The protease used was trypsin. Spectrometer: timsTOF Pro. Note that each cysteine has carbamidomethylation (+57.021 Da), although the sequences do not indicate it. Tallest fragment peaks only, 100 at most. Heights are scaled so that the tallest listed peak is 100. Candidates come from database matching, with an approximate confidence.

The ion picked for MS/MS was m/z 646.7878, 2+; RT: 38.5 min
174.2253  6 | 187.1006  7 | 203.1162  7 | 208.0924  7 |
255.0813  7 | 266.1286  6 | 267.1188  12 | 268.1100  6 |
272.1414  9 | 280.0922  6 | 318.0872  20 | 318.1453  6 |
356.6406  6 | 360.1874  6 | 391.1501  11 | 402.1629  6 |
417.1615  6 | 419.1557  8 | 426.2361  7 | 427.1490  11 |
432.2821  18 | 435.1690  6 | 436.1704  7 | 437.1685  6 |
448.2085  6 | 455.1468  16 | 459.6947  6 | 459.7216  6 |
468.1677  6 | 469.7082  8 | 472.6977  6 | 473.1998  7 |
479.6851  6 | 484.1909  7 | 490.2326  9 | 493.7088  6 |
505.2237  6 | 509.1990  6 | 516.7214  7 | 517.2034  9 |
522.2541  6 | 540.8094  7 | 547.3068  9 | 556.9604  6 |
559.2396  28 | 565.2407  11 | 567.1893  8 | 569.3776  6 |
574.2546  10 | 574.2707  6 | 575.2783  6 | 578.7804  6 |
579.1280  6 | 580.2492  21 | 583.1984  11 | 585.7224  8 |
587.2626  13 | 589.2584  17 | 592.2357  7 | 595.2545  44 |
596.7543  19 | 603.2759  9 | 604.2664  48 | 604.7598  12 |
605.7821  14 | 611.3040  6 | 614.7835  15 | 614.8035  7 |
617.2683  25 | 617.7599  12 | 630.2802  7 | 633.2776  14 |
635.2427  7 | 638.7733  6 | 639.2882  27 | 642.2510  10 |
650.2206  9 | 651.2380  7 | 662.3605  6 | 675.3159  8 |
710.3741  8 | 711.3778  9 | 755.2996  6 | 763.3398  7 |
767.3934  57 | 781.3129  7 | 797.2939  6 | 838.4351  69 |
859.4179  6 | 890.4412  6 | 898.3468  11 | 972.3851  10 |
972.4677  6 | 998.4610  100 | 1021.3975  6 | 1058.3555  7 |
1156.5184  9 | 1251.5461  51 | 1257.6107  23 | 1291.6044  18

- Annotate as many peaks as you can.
  432.2821 -> y4 | 547.3068 -> y5 | 710.3741 -> y6 | 767.3934 -> y7 | 838.4351 -> y8 | 998.4610 -> y9 | 455.1468 -> b3 | 583.1984 -> b5 | 797.2939 -> b7-CH4SO | 898.3468 -> b8-CH4SO | 267.1188 -> a2 | 427.1490 -> a3 | 614.7835 -> prec-CH4SO^2 | 437.1685 -> internal GYDT

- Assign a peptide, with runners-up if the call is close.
  M[Oxidation]FCAGYDTIAK
Chance of being right: 99%